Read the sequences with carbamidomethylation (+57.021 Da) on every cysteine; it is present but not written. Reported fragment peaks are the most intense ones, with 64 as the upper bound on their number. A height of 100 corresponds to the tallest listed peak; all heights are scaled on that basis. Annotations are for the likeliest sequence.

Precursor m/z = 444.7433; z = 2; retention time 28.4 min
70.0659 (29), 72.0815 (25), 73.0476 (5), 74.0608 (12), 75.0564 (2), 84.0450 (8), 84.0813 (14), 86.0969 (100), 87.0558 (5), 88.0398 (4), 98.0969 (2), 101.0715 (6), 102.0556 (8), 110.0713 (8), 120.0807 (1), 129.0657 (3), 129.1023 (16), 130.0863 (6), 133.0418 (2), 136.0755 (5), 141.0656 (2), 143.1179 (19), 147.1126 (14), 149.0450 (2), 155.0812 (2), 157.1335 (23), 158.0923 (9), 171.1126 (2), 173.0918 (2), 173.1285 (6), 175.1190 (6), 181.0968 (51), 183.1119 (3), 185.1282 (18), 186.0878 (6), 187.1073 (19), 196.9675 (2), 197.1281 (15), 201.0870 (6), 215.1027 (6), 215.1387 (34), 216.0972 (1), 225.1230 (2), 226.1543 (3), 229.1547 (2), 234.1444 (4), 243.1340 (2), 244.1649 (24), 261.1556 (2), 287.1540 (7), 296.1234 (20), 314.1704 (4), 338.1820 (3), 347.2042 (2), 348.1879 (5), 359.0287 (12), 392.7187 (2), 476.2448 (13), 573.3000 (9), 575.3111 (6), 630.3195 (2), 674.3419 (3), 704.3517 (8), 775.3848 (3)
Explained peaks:
m/z 86.0969: immonium L/I
m/z 72.0815: immonium V
m/z 157.1335: a2
m/z 185.1282: b2
m/z 129.1023: y1-H2O
m/z 147.1126: y1
m/z 84.0813: immonium K-NH3
m/z 476.2448: y6
m/z 704.3517: y8
m/z 102.0556: immonium E
m/z 84.0450: immonium E-H2O
m/z 575.3111: y7
m/z 186.0878: internal GAG
m/z 130.0863: y1-NH3
m/z 348.1879: y4
m/z 234.1444: y2
m/z 314.1704: b3
Shortlist:
1) IAEVGAGGSK [almost certain]
Monoisotopic mass: 887.4712 Da; Explained intensity: 43%

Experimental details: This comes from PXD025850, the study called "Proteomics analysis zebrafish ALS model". Species sampled: Danio rerio. Sample details: material: whole larvae; time: 6 days post fertilization. Protease for the digest: trypsin. Instrument of acquisition: Q Exactive.